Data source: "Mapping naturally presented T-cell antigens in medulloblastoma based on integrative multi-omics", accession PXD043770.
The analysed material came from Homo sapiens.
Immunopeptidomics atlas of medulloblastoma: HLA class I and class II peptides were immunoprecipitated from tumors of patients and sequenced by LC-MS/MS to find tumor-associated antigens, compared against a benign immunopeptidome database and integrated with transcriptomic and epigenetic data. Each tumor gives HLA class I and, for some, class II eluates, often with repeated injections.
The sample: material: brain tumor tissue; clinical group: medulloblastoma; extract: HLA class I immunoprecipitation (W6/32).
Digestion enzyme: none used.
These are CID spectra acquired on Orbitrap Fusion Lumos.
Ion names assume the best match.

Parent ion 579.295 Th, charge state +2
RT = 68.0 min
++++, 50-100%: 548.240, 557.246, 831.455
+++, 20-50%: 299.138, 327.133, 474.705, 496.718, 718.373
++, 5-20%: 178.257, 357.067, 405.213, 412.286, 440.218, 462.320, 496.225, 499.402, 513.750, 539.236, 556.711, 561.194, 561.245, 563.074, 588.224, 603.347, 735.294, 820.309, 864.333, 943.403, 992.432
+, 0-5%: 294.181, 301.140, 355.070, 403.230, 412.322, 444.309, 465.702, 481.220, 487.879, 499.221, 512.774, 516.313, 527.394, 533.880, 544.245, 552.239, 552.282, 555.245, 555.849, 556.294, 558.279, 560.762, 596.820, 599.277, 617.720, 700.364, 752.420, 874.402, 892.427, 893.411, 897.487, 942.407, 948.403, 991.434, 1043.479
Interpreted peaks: 403.230 = y3, 516.313 = y4, 603.347 = y5, 718.373 = y6, 831.455 = y7, 327.133 = b2, 440.218 = b3, 555.245 = b4, 513.750 = b8^2+, 700.364 = y6-H2O, 299.138 = a2
Ranking:
1. YYLDSLDRI | 99%
Elemental formula: C53H80N12O17
Source protein: Guanine nucleotide-binding protein G(o) subunit alpha (GNAO1, P09471)
Residues: 155-163
Precursor neutral mass: 1156.575 Da
Residues the ladder does not order: D7-R8